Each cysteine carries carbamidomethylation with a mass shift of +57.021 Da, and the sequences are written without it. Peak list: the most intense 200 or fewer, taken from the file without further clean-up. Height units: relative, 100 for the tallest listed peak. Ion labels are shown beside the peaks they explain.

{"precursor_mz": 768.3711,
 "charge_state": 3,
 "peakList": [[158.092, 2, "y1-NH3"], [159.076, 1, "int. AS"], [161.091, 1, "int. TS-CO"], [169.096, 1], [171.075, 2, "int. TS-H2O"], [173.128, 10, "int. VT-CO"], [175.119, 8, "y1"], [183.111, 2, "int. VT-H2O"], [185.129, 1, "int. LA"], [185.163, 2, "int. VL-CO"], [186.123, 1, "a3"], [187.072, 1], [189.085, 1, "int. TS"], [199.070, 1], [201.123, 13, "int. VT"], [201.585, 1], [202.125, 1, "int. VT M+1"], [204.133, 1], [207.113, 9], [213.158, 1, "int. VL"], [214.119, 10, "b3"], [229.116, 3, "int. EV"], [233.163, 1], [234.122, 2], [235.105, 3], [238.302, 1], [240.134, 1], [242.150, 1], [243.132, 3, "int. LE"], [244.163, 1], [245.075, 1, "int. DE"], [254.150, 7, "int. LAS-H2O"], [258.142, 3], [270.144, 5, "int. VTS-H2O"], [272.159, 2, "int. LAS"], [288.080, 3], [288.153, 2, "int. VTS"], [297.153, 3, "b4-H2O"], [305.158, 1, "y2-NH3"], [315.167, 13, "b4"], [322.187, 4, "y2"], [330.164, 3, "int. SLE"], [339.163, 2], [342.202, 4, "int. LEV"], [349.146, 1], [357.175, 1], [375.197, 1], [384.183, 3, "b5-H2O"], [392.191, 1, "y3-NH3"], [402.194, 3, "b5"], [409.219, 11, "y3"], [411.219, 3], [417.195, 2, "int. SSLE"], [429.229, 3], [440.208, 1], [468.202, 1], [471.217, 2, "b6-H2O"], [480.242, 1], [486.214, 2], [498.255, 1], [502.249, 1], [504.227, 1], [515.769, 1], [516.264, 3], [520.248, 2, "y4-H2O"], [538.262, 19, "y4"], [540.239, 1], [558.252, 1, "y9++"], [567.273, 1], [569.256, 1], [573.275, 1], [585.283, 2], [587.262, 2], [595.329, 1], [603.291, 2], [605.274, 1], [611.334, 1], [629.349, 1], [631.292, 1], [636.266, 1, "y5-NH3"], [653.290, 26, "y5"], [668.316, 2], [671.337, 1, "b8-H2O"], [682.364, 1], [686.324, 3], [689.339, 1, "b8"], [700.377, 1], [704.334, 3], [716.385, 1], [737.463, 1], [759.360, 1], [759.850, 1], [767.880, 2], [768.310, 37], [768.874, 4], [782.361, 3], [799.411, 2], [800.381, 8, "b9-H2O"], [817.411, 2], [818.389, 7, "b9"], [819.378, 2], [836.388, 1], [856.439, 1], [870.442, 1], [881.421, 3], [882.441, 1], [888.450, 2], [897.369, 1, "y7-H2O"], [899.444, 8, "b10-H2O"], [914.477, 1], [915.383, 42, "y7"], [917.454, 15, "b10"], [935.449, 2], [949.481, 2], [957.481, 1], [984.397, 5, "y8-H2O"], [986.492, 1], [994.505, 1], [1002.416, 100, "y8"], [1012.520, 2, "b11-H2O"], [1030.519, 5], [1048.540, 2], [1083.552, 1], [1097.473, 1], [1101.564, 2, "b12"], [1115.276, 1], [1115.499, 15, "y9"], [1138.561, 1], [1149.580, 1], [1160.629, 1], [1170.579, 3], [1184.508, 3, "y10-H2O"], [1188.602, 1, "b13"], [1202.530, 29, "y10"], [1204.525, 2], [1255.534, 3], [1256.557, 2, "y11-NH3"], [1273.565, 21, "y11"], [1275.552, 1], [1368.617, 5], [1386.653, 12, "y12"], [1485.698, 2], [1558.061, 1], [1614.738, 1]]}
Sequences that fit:
1) GGVTSSSLEVLASLSFDDESFR (99%)
Chemical formula: C99H155N25O38
Theoretical neutral mass: 2302.0965 Da
Mass error: -2.2 ppm
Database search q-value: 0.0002
Order not shown by the fragments: G1-V3, S6-L8, F16-D17

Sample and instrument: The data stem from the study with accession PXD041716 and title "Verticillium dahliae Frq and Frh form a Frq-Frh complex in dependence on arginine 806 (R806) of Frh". Species: Verticillium dahliae JR2. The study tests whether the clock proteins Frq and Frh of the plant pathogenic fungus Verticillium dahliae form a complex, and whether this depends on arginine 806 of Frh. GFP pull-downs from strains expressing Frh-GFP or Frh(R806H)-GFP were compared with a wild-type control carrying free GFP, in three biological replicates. Sample details: strain: JR2; material: mycelium; medium: simulated xylem medium; time: 2 days; extract: GFP pull-down eluate. Digestion: trypsin. Spectra were acquired on Q Exactive HF. Note that fragments of known charge are reported as if singly charged.